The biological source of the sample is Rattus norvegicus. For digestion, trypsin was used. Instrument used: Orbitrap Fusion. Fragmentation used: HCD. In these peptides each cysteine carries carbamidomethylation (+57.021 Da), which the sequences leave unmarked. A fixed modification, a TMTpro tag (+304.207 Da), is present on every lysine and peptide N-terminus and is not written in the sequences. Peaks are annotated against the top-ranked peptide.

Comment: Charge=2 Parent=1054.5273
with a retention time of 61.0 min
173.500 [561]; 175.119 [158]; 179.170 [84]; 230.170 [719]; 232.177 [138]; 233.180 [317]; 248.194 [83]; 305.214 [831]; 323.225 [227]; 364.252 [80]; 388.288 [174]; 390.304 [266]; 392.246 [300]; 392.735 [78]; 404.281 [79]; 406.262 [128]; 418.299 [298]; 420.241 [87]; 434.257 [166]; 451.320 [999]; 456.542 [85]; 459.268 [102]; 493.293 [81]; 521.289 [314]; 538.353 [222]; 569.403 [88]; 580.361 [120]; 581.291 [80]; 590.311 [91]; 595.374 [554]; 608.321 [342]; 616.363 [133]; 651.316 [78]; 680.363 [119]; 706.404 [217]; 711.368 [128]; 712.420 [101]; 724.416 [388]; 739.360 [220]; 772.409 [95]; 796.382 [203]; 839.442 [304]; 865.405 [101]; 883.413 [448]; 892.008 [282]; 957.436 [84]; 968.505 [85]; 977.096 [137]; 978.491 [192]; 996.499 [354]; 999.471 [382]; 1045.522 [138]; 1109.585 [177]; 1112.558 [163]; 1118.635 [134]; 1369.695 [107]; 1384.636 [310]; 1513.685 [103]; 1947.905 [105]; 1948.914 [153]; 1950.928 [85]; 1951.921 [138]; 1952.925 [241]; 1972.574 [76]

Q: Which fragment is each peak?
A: 305.21 -> tag ion, 364.25 -> a(1), 392.25 -> b(1), 451.32 -> y(1), 493.29 -> a(2), 521.29 -> b(2), 538.35 -> y(2), 590.31 -> b(3)-H2O, 595.37 -> y(3), 608.32 -> b(3), 706.40 -> y(4)-H2O, 711.37 -> a(4), 724.42 -> y(4), 739.36 -> b(4), 796.38 -> b(5), 839.44 -> y(5), 865.41 -> b(6)-H2O, 883.41 -> b(6), 968.51 -> a(7), 978.49 -> b(7)-H2O, 996.50 -> b(7), 999.47 -> y(6), 1045.52 -> prec-H2O++, 1109.59 -> b(8), 1112.56 -> y(7), 1369.70 -> y(10), 1384.64 -> b(10), 1513.69 -> b(11)

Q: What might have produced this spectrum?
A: SESMGSLLCDEGSK, 0.99

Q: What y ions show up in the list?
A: y1, y2, y3, y4, y5, y6, y7 and y10.